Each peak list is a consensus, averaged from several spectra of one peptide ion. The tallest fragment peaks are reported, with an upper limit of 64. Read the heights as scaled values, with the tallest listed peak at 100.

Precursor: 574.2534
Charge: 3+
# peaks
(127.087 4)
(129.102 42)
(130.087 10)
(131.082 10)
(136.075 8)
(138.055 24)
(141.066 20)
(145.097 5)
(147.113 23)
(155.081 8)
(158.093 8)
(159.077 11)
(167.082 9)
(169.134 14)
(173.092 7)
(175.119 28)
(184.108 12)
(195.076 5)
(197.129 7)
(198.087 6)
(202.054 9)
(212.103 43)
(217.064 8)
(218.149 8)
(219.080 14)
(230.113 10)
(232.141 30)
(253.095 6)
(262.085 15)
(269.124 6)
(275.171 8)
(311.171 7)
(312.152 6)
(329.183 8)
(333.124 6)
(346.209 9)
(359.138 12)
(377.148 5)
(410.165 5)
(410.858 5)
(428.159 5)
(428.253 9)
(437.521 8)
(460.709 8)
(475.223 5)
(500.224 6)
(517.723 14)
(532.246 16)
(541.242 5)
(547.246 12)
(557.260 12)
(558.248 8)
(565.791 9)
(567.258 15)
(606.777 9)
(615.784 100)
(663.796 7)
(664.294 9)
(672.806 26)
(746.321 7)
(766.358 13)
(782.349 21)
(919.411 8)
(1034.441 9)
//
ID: GTAM[Oxidation]NPVDHPHGGGE[Oxidation]GR - almost certain
PTMs: oxidation on M4 and oxidation on E15
Formula: C68H105N25O26S
Explained intensity: 43%
Bond coverage: 9 of 16
Source protein: Large ribosomal subunit protein uL2 (rplB, P60422)
Position in protein: 222-238
Order taken from the database: G1-T2, N5-P6, P10-E15
Ions assigned: 212.103 (b3-H2O), 232.141 (y2), 175.119 (y1), 782.349 (y8), 141.066 (b2-H2O), 262.085 (M[Oxidation]N internal), 567.258 (y11 2+), 517.723 (y10 2+), 169.134 (PV-CO internal), 219.080 (AM[Oxidation] internal), 359.138 (b4-H2O), 159.077 (b2), 131.082 (a2), 230.113 (b3), 1034.441 (y10), 919.411 (y9), 155.081 (TA-H2O internal), 558.248 (y11-H2O 2+), 158.093 (y1-NH3), 746.321 (y14 2+), 173.092 (TA internal), 197.129 (PV internal), 311.171 (NPV internal), 333.124 (AM[Oxidation]N internal), 312.152 (PVD internal), 253.095 (DH internal), 377.148 (b4), 145.097 (TA-CO internal)

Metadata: The sample material stems from Escherichia coli. Fragmentation was done with HCD.